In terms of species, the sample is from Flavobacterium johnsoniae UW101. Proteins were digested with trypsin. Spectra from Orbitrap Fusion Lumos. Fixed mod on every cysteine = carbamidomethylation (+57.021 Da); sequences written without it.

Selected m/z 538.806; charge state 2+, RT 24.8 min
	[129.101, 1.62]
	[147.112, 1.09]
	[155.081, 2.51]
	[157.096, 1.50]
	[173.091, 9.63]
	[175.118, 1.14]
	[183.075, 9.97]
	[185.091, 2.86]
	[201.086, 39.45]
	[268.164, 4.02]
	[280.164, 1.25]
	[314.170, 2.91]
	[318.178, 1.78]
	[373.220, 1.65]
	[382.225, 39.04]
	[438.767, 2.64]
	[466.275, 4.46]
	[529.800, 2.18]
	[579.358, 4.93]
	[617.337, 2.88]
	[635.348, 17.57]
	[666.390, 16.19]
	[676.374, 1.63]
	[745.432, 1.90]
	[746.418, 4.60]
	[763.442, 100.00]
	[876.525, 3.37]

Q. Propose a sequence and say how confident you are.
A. EAIPSIYRK 99%

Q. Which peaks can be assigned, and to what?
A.
129.101: y1-H2O+
147.112: y1+
157.096: internal PS-CO
173.091: a2+
183.075: b2-H2O+
185.091: internal PS
201.086: b2+
314.170: b3+
373.220: y6-H2O++
382.225: y6++
438.767: y7++
466.275: y3+
529.800: precursor-H2O++
579.358: y4+
617.337: internal PSIYR
666.390: y5+
745.432: y6-H2O+
746.418: y6-NH3+
763.442: y6+
876.525: y7+

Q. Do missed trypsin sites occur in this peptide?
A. Count: 1. Location: after R8.

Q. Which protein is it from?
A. Glutamate synthase [NADPH] large chain (Fjoh_2161, A5FHX7), residues 1256 to 1264.

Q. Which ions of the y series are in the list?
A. y1, y3, y4, y5, y6 and y7.

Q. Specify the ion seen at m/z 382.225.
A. Peak m/z 382.225 -> y6++: the last 6 residues (PSIYRK), charge 2+.